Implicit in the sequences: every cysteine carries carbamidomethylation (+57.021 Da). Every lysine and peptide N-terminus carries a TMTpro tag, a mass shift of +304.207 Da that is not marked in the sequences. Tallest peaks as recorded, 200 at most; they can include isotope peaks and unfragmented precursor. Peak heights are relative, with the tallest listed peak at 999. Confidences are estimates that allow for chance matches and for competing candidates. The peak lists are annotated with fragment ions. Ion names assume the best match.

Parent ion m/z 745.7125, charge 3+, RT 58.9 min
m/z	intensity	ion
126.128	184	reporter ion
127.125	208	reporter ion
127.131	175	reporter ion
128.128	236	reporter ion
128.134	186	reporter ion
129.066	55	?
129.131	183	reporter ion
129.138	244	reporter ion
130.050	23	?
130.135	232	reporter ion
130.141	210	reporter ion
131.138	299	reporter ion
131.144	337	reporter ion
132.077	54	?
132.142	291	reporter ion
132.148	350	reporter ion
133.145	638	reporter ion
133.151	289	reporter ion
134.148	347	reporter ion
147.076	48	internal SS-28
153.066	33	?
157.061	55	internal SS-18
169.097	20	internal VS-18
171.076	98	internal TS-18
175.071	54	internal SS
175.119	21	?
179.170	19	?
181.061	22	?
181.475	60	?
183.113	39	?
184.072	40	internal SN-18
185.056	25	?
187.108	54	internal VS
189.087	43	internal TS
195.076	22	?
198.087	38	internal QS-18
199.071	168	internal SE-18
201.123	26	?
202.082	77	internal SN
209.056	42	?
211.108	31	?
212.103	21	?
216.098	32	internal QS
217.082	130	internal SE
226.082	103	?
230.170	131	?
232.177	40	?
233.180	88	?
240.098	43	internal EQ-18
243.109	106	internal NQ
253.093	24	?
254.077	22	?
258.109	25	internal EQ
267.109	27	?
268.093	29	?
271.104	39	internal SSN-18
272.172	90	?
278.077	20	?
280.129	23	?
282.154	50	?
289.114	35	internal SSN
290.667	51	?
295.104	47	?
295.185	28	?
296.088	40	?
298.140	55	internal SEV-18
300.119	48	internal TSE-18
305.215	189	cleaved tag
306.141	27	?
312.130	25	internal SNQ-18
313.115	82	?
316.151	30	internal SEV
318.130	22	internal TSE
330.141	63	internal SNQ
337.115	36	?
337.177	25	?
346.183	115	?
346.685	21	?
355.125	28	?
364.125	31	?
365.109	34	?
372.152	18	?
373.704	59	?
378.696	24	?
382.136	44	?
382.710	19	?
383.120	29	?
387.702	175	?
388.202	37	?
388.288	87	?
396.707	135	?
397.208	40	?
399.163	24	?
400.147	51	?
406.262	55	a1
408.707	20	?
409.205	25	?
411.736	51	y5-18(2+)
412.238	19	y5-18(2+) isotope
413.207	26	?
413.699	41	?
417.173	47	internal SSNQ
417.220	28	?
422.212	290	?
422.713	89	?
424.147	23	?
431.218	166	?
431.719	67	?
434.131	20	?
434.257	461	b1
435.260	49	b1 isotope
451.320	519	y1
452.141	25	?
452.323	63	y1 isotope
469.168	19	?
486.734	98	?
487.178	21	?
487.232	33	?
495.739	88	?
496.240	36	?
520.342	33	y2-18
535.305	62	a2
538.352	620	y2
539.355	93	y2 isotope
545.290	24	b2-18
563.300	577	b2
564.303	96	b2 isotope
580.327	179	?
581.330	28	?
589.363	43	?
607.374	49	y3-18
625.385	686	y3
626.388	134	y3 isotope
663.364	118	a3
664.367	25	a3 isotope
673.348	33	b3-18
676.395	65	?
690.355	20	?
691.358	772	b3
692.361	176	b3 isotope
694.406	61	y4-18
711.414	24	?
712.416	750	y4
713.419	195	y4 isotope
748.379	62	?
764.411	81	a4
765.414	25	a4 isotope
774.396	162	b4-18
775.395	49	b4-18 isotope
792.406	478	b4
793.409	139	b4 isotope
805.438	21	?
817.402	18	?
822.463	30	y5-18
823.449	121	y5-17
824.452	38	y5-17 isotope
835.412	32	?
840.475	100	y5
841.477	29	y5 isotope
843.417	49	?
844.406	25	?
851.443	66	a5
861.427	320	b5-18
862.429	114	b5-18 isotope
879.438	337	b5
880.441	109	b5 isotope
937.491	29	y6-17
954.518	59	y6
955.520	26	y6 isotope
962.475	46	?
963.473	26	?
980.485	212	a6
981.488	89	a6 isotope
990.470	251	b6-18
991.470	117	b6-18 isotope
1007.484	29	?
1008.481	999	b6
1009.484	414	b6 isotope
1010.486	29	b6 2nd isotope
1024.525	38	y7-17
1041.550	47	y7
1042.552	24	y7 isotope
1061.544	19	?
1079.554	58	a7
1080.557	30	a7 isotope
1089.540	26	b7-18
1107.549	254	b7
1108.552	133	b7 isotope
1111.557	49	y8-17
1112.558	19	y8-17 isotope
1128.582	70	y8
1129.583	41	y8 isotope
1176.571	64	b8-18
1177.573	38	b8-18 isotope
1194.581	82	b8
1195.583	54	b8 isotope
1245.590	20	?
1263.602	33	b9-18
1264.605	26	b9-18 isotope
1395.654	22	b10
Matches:
* EEQTSEVSSNQSSSK (confident, 99%)
PTMs: only the fixed ones | Calculated mass: 2234.1159 Da | Mass error: -0.1 ppm | Matched intensity: 80% | Backbone bonds with an ion: 14 of 14 | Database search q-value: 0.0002 | Stretches of unproven order: none

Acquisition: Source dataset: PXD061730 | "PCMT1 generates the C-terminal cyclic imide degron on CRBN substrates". Organisms in this study: Homo sapiens and Mus musculus. Experimental condition: run type: fraction series; material: hippocampus; tmt channels: wild type and Crbn knockout mice (4 each); fraction: 4. enzyme=trypsin. How were the spectra acquired? On Orbitrap Eclipse, using HCD.